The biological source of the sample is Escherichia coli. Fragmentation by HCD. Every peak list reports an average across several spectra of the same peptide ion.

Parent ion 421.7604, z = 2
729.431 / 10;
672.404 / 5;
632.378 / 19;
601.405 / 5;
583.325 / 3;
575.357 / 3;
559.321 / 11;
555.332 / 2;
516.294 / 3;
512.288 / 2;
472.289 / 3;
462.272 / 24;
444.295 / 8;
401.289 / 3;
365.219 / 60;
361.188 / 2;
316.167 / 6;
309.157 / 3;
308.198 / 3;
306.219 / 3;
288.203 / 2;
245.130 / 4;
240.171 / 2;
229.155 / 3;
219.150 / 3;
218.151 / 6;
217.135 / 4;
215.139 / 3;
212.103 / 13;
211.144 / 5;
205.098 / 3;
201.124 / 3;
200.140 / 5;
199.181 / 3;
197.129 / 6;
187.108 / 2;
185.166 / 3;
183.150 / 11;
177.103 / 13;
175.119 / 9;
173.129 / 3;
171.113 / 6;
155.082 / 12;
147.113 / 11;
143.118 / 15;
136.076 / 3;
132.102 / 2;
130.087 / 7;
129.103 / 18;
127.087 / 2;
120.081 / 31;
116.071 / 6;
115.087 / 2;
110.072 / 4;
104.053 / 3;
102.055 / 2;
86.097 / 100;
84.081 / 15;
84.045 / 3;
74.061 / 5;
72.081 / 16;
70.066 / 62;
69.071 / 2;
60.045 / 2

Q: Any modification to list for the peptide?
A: No, none to report.

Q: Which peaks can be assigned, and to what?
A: 147.113 [y1] | 218.151 [y2] | 365.219 [y3] | 462.272 [y4] | 575.357 [y5] | 632.378 [y6] | 729.431 [y7] | 211.144 [b2] | 129.103 [y1-H2O] | 130.087 [y1-NH3] | 200.140 [y2-H2O] | 201.124 [y2-NH3] | 183.150 [a2] | 240.171 [a3] | 127.087 [int(PG-CO)] | 143.118 [int(GL-CO)] | 155.082 [int(PG)] | 171.113 [int(GL)] | 217.135 [int(PF-CO)] | 245.130 [int(PF)] | 316.167 [int(PFA)] | 512.288 [int(PGLPF)] | 583.325 [int(PGLPFA)] | 70.066 [immonium P] | 84.081 [immonium K-NH3] | 86.097 [immonium L/I] | 120.081 [immonium F]

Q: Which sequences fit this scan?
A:
#1 LPGLPFAK: 0.99